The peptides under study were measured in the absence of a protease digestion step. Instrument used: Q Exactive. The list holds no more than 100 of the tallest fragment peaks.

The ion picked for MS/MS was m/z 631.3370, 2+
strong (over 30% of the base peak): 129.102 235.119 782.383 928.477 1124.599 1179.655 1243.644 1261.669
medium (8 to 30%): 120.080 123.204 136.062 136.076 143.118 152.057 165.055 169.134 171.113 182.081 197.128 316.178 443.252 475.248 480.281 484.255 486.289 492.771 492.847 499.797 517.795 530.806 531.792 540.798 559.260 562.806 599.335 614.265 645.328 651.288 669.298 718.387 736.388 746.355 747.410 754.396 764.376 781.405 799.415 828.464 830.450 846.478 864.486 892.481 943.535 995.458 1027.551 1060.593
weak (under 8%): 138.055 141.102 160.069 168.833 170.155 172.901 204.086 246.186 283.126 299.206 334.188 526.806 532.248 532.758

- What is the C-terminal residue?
  Y, tyrosine.

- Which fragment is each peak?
  y1+ +Y	182.081
y4+ +KGL	480.281
y8+	928.477
y9+ +V	1027.551
y10+ +P	1124.599
y10++	562.806
b2+ +HP	235.119
b3+ +V	334.188
b6+ +STM(ox)	669.298
b7+ +I	782.383
b9++ +KG	484.255
b10++ +L	540.798
y8-CH4SO+	864.486
y10-CH4SO++	530.806
b3-H2O+	316.178
b6-H2O+	651.288
b7-CH4SO+	718.387
b7-H2O+	764.376
b8-CH4SO+	846.478
b8-H2O+	892.481
b9-H2O++	475.248
b10-H2O++	531.792
a7+	754.396
parent-CH4SO++	599.335
internal IKG	299.206
internal PVSTM(ox)I	645.328
immonium Y	136.076

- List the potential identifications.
    HPVSTM(ox)IKGLY: 99%

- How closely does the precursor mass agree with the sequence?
  The mass error is +4.6 ppm, as the calculated m/z is 631.3341.